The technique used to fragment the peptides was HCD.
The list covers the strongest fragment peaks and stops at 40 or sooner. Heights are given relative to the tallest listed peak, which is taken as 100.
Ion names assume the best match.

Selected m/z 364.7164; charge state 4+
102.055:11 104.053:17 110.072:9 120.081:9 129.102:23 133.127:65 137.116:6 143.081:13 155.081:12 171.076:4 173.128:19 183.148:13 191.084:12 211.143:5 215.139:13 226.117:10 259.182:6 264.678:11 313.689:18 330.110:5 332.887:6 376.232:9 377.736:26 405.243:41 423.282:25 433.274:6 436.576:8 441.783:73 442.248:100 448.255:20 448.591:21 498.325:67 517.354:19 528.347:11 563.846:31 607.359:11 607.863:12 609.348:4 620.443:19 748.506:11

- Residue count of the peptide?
  It has 12 residues.

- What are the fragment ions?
  * 313.689 = y5^2+
* 377.736 = y6^2+ +K
* 441.783 = y7^2+ +K
* 498.325 = y8^2+ +I
* 563.846 = y9^2+ +M
* 376.232 = y9^3+
* 607.359 = y10^2+ +S
* 405.243 = y10^3+
* 448.255 = y11^3+ +E
* 609.348 = y5-NH3
* 433.274 = y7-NH3^2+
* 215.139 = a2
* 102.055 = imm E
* 104.053 = imm M
* 448.591 = y11^3+ iso1
* 607.863 = y10^2+ iso1

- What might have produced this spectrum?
  1. LESMIKKPRPTR 99%

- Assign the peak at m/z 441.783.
  Ion: y7^2+. m/z: 441.783. Corresponds to the last 7 residues (KKPRPTR), charge 2+.

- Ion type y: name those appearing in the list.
  y5, y6, y7, y8, y9, y10 and y11.